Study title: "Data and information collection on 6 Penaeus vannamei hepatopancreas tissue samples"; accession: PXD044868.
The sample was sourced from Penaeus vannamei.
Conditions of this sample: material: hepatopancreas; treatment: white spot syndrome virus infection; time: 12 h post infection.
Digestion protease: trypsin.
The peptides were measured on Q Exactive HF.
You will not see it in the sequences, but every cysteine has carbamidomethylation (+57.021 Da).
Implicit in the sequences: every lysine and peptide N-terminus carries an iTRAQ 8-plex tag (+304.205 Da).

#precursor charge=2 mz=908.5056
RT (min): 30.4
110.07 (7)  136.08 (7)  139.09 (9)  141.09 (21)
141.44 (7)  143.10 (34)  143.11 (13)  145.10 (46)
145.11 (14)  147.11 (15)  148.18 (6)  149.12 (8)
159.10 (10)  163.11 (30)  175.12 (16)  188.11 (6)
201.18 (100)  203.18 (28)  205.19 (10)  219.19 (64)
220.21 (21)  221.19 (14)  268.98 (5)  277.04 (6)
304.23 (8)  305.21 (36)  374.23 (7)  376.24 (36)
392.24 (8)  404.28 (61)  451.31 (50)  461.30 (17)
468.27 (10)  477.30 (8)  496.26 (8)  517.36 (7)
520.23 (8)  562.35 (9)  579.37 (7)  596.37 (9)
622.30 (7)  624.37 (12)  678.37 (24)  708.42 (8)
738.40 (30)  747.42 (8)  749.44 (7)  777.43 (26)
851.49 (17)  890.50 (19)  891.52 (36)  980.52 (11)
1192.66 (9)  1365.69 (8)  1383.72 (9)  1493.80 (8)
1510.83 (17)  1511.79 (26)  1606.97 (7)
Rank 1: VGYNIEQEQK
Confidence: 0.99
Mods: only the fixed ones
Formula: C66[13C]14H130N20[15N]2O25
Calculated monoisotopic mass: 1814.9988 Da
Explained intensity: 29%
Bond coverage: 9 of 9
Protein match: Actin-related protein 2 (C7M84_010623, A0A423T3P0)
Species: Penaeus vannamei
Observed mass: 1814.997 Da
Order not fixed by the main ion series: none
Explained peaks:
* 136.08 = Imm-Y
* 305.21 = whole tag
* 404.28 = b1
* 451.31 = y1
* 461.30 = b2
* 562.35 = y2-NH3
* 579.37 = y2
* 596.37 = a3
* 624.37 = b3
* 678.37 = y8++
* 708.42 = y3
* 738.40 = b4
* 851.49 = b5
* 980.52 = b6
* 1192.66 = y7
* 1365.69 = b9